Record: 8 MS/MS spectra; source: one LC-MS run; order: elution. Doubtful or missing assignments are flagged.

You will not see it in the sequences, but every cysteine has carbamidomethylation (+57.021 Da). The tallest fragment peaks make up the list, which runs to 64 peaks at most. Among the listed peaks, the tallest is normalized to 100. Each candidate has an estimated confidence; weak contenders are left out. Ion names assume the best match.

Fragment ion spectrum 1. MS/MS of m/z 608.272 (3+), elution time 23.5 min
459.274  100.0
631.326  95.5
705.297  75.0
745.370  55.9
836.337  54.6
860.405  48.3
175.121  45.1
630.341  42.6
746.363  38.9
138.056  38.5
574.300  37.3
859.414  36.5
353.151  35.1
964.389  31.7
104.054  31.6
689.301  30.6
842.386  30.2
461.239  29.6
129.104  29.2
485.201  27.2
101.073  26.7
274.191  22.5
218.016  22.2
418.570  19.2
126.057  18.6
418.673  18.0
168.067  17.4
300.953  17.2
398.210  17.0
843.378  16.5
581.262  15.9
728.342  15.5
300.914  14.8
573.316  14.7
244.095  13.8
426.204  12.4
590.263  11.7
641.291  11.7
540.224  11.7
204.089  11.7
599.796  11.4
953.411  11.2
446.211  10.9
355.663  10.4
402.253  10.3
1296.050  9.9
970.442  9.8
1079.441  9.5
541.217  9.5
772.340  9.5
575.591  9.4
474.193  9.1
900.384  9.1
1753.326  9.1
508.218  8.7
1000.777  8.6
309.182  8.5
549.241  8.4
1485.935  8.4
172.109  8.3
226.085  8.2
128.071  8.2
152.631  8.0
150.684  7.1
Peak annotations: 175.121 (y1) | 274.191 (y2) | 402.253 (y3) | 459.274 (y4) | 574.300 (y5) | 631.326 (y6) | 745.370 (y7) | 859.414 (y8) | 590.263 (b5) | 705.297 (b6) | 353.151 (b6²⁺) | 836.337 (b7) | 418.673 (b7²⁺) | 964.389 (b8) | 728.342 (y7-NH3) | 842.386 (y8-NH3) | 970.442 (y9-NH3) | 398.210 (b4-CH4SO) | 772.340 (b7-CH4SO) | 474.193 (b8-NH3²⁺) | 244.095 (int QD) | 101.073 (Q immonium) | 104.054 (M immonium)
Candidate: KGEM(+15.99)QDMQNNGN(+0.98)GQVR, 65% / KGEM(+15.99)QDMQNN(+0.98)GNGQVR, 25% / KGEMQDM(+15.99)QNNGN(+0.98)GQVR, 5%

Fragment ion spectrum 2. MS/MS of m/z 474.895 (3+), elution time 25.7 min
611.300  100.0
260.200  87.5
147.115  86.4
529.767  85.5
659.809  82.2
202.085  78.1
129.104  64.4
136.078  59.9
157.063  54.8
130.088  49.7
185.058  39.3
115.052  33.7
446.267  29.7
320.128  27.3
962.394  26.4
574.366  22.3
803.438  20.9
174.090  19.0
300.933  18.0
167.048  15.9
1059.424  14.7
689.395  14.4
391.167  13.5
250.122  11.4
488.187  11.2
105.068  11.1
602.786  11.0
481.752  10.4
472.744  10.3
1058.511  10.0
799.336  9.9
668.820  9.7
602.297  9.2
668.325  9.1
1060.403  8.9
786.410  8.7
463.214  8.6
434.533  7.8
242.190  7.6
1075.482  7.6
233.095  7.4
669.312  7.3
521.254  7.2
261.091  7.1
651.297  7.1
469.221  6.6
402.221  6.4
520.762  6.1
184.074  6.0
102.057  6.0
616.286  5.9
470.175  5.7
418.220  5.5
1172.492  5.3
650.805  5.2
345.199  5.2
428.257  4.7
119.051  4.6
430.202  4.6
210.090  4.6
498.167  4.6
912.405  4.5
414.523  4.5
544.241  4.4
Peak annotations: 147.115 (y1) | 260.200 (y2) | 446.267 (y4) | 574.366 (y5) | 689.395 (y6) | 345.199 (y6²⁺) | 803.438 (y7) | 402.221 (y7²⁺) | 529.767 (y10²⁺) | 611.300 (y11²⁺) | 668.325 (y12²⁺) | 202.085 (b2) | 129.104 (y1-H2O) | 130.088 (y1-NH3) | 242.190 (y2-H2O) | 428.257 (y4-H2O) | 786.410 (y7-NH3) | 472.744 (y9-NH3²⁺) | 520.762 (y10-H2O²⁺) | 521.254 (y10-NH3²⁺) | 602.297 (y11-H2O²⁺) | 602.786 (y11-NH3²⁺) | 659.809 (y12-NH3²⁺) | 184.074 (b2-H2O) | 185.058 (b2-NH3) | 174.090 (a2) | 469.221 (parent-NH3³⁺) | 233.095 (int YD(-18.01)-CO) | 261.091 (int YD(-18.01)) | 430.202 (int DKGE) | 102.057 (E immonium) | 136.078 (Y immonium)
Candidate: SNYD(-18.01)GTNDKGEIK, 50% / SNYDGT(-18.01)NDKGEIK, 40%

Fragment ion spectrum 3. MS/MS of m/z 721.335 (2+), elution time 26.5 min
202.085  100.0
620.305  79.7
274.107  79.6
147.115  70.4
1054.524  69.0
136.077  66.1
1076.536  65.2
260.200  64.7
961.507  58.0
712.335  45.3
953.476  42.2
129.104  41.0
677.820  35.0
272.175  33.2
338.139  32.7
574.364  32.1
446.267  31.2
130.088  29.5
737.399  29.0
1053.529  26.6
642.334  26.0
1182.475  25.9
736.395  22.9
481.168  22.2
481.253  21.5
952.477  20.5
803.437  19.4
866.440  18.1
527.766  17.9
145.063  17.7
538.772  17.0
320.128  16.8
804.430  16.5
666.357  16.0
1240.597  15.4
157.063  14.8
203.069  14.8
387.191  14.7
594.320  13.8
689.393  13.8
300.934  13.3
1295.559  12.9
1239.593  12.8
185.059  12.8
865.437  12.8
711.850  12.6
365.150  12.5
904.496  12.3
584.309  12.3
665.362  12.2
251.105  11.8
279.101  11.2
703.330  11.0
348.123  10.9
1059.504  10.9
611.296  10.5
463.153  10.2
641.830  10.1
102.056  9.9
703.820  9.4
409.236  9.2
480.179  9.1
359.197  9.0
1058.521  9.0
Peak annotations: 147.115 (y1) | 260.200 (y2) | 446.267 (y4) | 574.364 (y5) | 689.393 (y6) | 803.437 (y7) | 961.507 (y9) | 481.253 (y9²⁺) | 1076.536 (y10) | 538.772 (y10²⁺) | 1239.593 (y11) | 620.305 (y11²⁺) | 677.820 (y12²⁺) | 203.069 (b2) | 481.168 (b4) | 1182.475 (b11) | 1295.559 (b12) | 129.104 (y1-H2O) | 130.088 (y1-NH3) | 1058.521 (y10-H2O) | 1059.504 (y10-NH3) | 611.296 (y11-H2O²⁺) | 185.059 (b2-H2O) | 348.123 (b3-H2O) | 463.153 (b4-H2O) | 338.139 (a3) | 712.335 (parent-H2O²⁺) | 251.105 (int N(+0.98)Y-CO) | 274.107 (int DGT) | 279.101 (int N(+0.98)Y) | 102.056 (E immonium) | 136.077 (Y immonium) | 1240.597 (y11+i)
Candidate: SN(+0.98)YDGTNDKGEIK, 98%
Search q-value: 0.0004

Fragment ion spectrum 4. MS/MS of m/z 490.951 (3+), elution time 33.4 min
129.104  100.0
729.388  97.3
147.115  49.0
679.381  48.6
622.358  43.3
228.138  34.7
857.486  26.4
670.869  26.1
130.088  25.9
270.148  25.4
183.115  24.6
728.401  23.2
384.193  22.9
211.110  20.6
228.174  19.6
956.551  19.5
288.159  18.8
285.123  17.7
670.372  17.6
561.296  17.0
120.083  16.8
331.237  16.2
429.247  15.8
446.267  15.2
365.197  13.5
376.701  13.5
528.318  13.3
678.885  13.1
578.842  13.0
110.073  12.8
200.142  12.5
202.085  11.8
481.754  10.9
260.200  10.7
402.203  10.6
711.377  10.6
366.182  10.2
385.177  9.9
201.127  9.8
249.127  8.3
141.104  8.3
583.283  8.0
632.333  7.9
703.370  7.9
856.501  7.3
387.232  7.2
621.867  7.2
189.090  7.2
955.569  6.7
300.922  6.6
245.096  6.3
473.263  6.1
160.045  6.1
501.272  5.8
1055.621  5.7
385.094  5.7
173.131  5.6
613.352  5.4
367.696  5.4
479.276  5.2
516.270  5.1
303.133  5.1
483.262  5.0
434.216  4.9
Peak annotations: 147.115 (y1) | 260.200 (y2) | 331.237 (y3) | 446.267 (y4) | 561.296 (y5) | 632.333 (y6) | 729.388 (y7) | 365.197 (y7²⁺) | 857.486 (y8) | 429.247 (y8²⁺) | 956.551 (y9) | 1055.621 (y10) | 528.318 (y10²⁺) | 578.842 (y11²⁺) | 622.358 (y12²⁺) | 679.381 (y13²⁺) | 228.138 (b2) | 129.104 (y1-H2O) | 130.088 (y1-NH3) | 711.377 (y7-H2O) | 613.352 (y12-H2O²⁺) | 670.372 (y13-H2O²⁺) | 670.869 (y13-NH3²⁺) | 211.110 (b2-NH3) | 200.142 (a2) | 173.131 (int TV-CO) | 183.115 (int TV-H2O) | 189.090 (int ST) | 201.127 (int TV) | 202.085 (int NS) | 228.174 (int VK) | 270.148 (int STV-H2O) | 285.123 (int NST-H2O) | 288.159 (int STV) | 303.133 (int NST) | 387.232 (int STVV) | 402.203 (int NSTV) | 583.283 (int PAN(+0.98)DAI)
Candidate: INSTVVKPAN(+0.98)DAIK, 99%
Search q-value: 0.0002

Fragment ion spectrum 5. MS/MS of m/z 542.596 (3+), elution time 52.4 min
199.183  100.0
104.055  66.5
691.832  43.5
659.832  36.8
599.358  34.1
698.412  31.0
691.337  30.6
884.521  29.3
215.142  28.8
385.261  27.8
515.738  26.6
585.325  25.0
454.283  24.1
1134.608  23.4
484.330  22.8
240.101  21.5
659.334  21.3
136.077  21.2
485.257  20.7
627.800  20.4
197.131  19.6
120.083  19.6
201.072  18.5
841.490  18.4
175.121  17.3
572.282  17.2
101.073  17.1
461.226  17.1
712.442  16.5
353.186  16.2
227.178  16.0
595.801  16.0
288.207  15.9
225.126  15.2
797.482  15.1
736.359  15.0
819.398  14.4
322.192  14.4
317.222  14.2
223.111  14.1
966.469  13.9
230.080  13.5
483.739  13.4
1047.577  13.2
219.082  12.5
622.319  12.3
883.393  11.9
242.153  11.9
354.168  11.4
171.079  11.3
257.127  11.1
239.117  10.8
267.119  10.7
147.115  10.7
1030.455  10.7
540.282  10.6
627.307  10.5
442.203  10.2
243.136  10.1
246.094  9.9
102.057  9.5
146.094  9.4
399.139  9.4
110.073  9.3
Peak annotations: 147.115 (y1) | 317.222 (y3) | 454.283 (y4) | 585.325 (y5) | 698.412 (y6) | 797.482 (y7) | 884.521 (y8) | 1047.577 (y9) | 1134.608 (y10) | 246.094 (b2) | 104.055 (M immonium) | 110.073 (H immonium) | 136.077 (Y immonium)
Candidate: MNN(+0.98)MSYSVLMHGLK, 85% / MN(+0.98)NMSYSVLMHGLK, 10%
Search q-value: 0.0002

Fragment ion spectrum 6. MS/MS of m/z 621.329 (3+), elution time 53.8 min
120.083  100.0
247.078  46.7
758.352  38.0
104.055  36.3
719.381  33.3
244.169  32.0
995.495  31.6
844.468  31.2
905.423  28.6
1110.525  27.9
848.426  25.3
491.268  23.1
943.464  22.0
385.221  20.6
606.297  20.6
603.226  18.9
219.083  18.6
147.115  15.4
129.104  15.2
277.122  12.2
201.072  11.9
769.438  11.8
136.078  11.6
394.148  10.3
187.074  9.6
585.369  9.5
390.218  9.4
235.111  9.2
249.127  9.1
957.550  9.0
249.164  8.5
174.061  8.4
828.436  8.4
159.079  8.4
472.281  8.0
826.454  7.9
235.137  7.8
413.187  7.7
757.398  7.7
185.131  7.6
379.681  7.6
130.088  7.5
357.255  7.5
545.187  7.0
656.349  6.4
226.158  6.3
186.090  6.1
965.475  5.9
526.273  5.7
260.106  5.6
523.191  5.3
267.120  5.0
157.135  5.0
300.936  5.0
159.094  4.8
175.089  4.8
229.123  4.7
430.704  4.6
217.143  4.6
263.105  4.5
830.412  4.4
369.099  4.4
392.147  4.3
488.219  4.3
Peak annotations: 147.115 (y1) | 244.169 (y2) | 357.255 (y3) | 472.281 (y4) | 585.369 (y5) | 844.468 (y7) | 957.550 (y8) | 758.352 (b8) | 379.681 (b8²⁺) | 905.423 (b9) | 129.104 (y1-H2O) | 130.088 (y1-NH3) | 226.158 (y2-H2O) | 769.438 (y6-H2O) | 385.221 (y6-H2O²⁺) | 826.454 (y7-H2O) | 830.412 (y15-NH3²⁺) | 488.219 (int GW(+15.99)ID) | 120.083 (F immonium) | 159.094 (W immonium)
Candidate: KGTGQGNDFLGW(+15.99)IDLPK, 75% / anything else, 25%

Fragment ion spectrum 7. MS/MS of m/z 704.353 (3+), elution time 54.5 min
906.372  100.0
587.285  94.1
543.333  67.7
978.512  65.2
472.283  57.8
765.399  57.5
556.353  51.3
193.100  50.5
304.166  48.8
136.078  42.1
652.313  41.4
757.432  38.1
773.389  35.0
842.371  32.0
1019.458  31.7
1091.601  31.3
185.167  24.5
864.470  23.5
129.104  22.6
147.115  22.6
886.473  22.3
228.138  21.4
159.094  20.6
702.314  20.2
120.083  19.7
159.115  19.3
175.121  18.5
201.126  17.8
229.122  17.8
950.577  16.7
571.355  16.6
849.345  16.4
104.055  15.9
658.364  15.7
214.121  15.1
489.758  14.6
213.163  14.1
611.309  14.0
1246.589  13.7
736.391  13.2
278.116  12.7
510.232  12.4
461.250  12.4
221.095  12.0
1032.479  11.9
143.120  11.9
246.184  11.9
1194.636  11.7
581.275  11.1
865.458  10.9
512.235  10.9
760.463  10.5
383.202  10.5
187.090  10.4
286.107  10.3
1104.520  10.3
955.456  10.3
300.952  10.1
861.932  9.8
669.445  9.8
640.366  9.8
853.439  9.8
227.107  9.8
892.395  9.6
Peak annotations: 175.121 (y1) | 304.166 (y2) | 587.285 (y5) | 702.314 (y6) | 849.345 (y7) | 906.372 (y8) | 1019.458 (y9) | 510.232 (y9²⁺) | 1246.589 (y12) | 581.275 (b6) | 652.313 (b7) | 765.399 (b8) | 383.202 (b8²⁺) | 864.470 (b9) | 461.250 (b10²⁺) | 978.512 (b11) | 489.758 (b11²⁺) | 1091.601 (b12) | 842.371 (y8-CH4SO) | 955.456 (y9-CH4SO) | 185.167 (int LV-CO) | 201.126 (int DI-CO) | 213.163 (int LV) | 214.121 (int VGG) | 228.138 (int GGL) | 229.122 (int DI) | 104.055 (M immonium)
Candidate: GHGTDIALVGGLLGM(+15.99)DPADER with an M+1 precursor, 99%
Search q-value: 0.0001

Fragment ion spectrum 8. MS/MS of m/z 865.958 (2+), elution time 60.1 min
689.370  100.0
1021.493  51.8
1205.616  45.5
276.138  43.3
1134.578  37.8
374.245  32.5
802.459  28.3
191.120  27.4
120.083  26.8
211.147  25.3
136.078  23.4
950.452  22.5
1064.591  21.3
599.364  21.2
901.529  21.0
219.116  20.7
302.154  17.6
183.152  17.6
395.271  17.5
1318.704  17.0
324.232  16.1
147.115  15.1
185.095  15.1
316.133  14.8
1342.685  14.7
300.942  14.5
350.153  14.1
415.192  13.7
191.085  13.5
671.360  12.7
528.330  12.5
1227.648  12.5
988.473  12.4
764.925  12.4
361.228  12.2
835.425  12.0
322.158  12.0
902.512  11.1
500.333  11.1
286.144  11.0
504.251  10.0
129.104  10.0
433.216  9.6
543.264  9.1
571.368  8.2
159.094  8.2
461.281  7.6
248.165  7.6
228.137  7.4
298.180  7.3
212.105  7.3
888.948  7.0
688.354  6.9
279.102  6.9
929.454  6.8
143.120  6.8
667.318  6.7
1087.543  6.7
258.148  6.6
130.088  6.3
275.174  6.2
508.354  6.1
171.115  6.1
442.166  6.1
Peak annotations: 147.115 (y1) | 275.174 (y2) | 374.245 (y3) | 689.370 (y5) | 802.459 (y6) | 901.529 (y7) | 1064.591 (y8) | 1227.648 (y9) | 1342.685 (y10) | 219.116 (b2) | 276.138 (b3) | 504.251 (b5) | 667.318 (b6) | 929.454 (b8) | 129.104 (y1-H2O) | 130.088 (y1-NH3) | 258.148 (y2-NH3) | 191.120 (a2) | 143.120 (int GL-CO) | 171.115 (int GL) | 183.152 (int IP-CO) | 211.147 (int IP) | 228.137 (int VQ) | 279.102 (int DY) | 286.144 (int GLD) | 316.133 (int PW(+31.99)) | 433.216 (int FGLD) | 442.166 (int DYY) | 543.264 (int PW(+31.99)VQ) | 120.083 (F immonium) | 136.078 (Y immonium) | 159.094 (W immonium)
Candidate: AFGLDYYVIPW(+31.99)VQK, 90%
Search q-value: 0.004

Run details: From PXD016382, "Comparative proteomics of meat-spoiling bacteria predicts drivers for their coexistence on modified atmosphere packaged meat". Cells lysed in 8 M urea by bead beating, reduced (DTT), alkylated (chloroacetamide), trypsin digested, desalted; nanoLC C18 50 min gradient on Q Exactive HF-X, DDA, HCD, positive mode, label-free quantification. The sample: material: bacterial cells; medium: meat simulation medium; time: exponential growth phase. The peptides come from proteins digested with trypsin. Peptides were fragmented with HCD and the spectra were recorded on Q Exactive HF-X.